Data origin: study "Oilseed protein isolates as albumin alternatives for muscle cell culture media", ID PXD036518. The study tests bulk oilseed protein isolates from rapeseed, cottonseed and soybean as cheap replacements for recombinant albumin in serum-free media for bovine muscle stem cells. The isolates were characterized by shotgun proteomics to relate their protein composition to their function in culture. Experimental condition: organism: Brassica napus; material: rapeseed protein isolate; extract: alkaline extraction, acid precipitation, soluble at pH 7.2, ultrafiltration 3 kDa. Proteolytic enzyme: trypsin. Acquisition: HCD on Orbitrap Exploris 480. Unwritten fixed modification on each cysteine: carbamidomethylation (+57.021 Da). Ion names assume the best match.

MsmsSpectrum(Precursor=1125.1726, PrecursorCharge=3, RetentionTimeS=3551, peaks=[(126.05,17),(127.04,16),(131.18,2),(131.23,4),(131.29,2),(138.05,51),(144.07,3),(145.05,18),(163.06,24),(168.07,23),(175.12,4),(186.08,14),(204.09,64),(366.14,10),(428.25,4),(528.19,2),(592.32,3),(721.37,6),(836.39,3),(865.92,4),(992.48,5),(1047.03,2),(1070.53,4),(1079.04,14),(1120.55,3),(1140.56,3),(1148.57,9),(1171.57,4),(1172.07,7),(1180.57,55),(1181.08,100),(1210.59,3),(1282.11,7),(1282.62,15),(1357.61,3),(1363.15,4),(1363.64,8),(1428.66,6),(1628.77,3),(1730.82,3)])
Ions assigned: Y1++ isotope = 1181.08; HexNAc oxonium = 204.09; Y1++ = 1180.57; HexNAc fragment oxonium = 138.05; HexNAc-2H2O oxonium = 168.07; Y2++ isotope = 1282.62; Y0++ = 1079.04; HexNAc-H2O oxonium = 186.08; HexHexNAc oxonium = 366.14; Y3++ isotope = 1363.64; Y2++ = 1282.11; y13 = 1428.66; y6 = 721.37; y9 = 992.48; y1 = 175.12; b4 = 428.25; Y3++ = 1363.15; y11 = 1210.59; HexNAc fragment oxonium = 144.07; y15 = 1628.77; y12 = 1357.61; y7 = 836.39; y5 = 592.32; Hex2HexNAc oxonium = 528.19
Proposed peptides:
1. SLN[+1216.4229]LTSLAM[+15.9949]AFGVDEGTMKR (90%)
Mods: an N-glycan of composition HexNAc2Hex5 on N3 and oxidation on M9
Calculated monoisotopic mass: 3372.4834 Da
Bond coverage: 10 of 19